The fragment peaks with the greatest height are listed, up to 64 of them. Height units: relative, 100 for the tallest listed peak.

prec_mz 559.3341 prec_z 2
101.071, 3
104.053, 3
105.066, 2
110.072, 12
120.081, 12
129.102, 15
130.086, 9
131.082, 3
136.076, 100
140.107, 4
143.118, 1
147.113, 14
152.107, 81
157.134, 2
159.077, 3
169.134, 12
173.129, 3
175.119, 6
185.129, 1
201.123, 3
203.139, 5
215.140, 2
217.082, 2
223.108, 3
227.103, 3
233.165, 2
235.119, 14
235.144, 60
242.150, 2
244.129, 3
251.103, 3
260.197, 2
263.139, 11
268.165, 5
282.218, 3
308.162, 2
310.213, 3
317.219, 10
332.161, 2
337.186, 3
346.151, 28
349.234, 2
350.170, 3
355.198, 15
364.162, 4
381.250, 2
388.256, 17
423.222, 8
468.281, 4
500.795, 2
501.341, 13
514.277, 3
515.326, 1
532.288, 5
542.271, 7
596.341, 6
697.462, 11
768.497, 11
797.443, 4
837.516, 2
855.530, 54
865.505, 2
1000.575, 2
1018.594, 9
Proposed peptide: VYSAK[+68.0262]IAGIK 99%
PTMs: crotonylation on K5
Chemical formula: C53H88N12O14
Theoretical neutral mass: 1116.6543 Da
Explained intensity: 62%
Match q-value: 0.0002
Source protein: Bifunctional purine biosynthesis protein PurH (purH, Q8X611)
Observed mass: 1116.654 Da
Order taken from the database: none
Annotated peaks: 129.10 -> y1-H2O+; 130.09 -> y1-NH3+; 131.08 -> int(SA-CO); 136.08 -> Y immonium; 147.11 -> y1+; 157.13 -> int(IA-CO); 159.08 -> int(SA); 185.13 -> int(IA); 223.11 -> int(YS-CO); 235.14 -> a2+; 242.15 -> int(IAG); 251.10 -> int(YS); 260.20 -> y2+; 263.14 -> b2+; 268.17 -> int(AK[+68.0262]); 282.22 -> int(K[+68.0262]I-CO); 310.21 -> int(K[+68.0262]I); 317.22 -> y3+; 332.16 -> b3-H2O+; 337.19 -> int(SAK[+68.0262]-H2O); 349.23 -> y6++; 350.17 -> b3+; 355.20 -> int(SAK[+68.0262]); 381.25 -> int(AK[+68.0262]I); 388.26 -> y4+; 468.28 -> int(SAK[+68.0262]I); 500.80 -> y9-H2O++; 501.34 -> y5+; 697.46 -> y6+; 768.50 -> y7+; 837.52 -> y8-H2O+; 855.53 -> y8+; 1000.58 -> y9-H2O+; 1018.59 -> y9+

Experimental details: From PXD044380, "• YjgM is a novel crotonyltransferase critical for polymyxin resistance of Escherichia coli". Species: Escherichia coli. Recorded for this sample: material: whole-cell protein; genotype: wild type; extract: crotonyl-lysine peptide enrichment. The protease here was trypsin. Note that the data were acquired on Q Exactive with HCD fragmentation.